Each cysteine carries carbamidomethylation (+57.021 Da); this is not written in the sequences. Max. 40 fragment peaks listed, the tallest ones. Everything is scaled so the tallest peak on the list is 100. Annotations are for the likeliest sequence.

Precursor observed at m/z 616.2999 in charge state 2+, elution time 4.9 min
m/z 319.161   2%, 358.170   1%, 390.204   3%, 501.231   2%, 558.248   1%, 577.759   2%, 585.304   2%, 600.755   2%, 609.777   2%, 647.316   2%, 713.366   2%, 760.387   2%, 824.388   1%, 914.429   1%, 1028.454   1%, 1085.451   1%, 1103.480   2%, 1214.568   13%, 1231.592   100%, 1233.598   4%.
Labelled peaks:
319.161  y3
390.204  y4
760.387  y7
1103.480  y10
358.170  b3
585.304  b5
713.366  b6
1028.454  b9
501.231  y5-H2O
824.388  b7-H2O
1231.592  parent
Match: KNDNLQEADGK, 90%
Chemical formula: C49H82N16O21; Calculated monoisotopic mass: 1230.5840 Da; Cleavages seen: 8 of 10; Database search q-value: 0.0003; Observed mass: 1230.585 Da

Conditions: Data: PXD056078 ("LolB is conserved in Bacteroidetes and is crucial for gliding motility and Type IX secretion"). The analysed material came from Flavobacterium johnsoniae. Proteolysis was carried out with trypsin. Instrument: timsTOF Pro.